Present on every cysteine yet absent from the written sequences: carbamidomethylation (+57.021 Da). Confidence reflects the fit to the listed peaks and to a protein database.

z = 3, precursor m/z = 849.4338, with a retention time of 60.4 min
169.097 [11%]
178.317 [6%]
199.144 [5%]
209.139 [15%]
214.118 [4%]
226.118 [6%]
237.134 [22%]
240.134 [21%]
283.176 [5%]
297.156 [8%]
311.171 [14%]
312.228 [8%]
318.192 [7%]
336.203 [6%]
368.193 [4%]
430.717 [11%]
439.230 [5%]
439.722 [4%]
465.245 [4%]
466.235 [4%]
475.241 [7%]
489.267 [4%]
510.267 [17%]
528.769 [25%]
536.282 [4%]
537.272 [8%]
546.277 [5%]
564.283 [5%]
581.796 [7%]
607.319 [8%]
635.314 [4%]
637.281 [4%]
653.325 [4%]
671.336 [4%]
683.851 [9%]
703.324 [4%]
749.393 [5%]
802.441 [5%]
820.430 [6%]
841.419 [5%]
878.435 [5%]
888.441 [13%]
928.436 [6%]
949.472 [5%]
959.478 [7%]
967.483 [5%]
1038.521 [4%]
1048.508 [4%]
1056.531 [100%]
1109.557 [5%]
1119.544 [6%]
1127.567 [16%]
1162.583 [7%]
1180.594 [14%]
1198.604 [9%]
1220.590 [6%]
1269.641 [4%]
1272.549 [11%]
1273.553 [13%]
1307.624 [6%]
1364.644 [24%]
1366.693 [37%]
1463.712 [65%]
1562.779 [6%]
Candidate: AAAPQAPAAASTTAPAAAPAGQVDEAAAK
Estimated confidence: confident
Formula: C108H176N32O39
Precursor error: +0.9 ppm
Bond coverage: 16 of 28
Observed mass: 2545.280 Da
Residues the ladder does not order: S11-T13, G21-D24, E25-K29
Identified fragments: 169.097 = internal AP | 214.118 = b3 | 226.118 = internal PQ | 240.134 = internal AAP | 283.176 = a4 | 297.156 = internal APQ | 311.171 = b4 | 368.193 = internal AAPQ | 439.230 = b5 | 465.245 = internal PQAPA | 489.267 = y5 | 510.267 = b6 | 528.769 = y11^2 | 536.282 = internal PQAPAA | 564.283 = y12^2 | 607.319 = b7 | 683.851 = y15^2 | 749.393 = b9 | 820.430 = b10 | 888.441 = y9 | 959.478 = y10 | 1038.521 = y11-H2O | 1056.531 = y11 | 1109.557 = b13 | 1127.567 = y12 | 1162.583 = b14-H2O | 1180.594 = b14 | 1198.604 = y13 | 1269.641 = y14 | 1366.693 = y15
Likely co-fragmented peptide: HVVGSTAMDQVLTEGR (2+, m/z 850.43): 237.134 = b2 | 336.203 = b3 | 802.441 = y7 | 1048.508 = y9 | 1119.544 = y10 | 1220.590 = y11 | 1307.624 = y12 | 1364.644 = y13 | 1463.712 = y14 | 1562.779 = y15

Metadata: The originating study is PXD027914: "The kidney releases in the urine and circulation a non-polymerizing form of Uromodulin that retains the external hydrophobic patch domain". Recorded for this sample: organism: Homo sapiens; method: Orbitrap Fusion Lumos, trypsin digest, EThcD. enzyme=trypsin. Note that fragmentation was by HCD.